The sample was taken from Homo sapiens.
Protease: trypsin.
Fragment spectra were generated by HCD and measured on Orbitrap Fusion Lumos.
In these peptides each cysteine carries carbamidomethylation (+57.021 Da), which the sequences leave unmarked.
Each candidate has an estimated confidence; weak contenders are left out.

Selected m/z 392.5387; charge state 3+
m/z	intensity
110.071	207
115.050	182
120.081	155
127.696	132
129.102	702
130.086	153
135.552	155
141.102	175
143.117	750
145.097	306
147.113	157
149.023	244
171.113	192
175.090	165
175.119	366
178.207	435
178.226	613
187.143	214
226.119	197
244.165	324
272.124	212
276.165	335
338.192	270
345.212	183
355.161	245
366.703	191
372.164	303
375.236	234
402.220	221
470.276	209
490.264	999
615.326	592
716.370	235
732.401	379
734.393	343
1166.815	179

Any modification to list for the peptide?
Yes. The peptide carries the following: a diglycine remnant of ubiquitin on K6.

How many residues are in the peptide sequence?
Residues: 10.

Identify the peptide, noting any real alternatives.
1. DGVTAK(+114.04)DVTR (99%)

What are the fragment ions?
y1 (175.119), y2 (276.165), y3 (375.236), y4 (490.264), y5 (732.401), y5++ (366.703), y6++ (402.220), b3 (272.124), b4-H2O (355.161)

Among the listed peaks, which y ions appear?
y1, y2, y3, y4, y5 and y6.

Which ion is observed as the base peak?
You are looking at y4 at m/z 490.264, which corresponds to the last 4 residues (DVTR), charge 1+.

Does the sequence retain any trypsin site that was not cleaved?
It has none.

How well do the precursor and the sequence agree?
Calculation gives m/z 392.5387, hence an error of 0.0 ppm.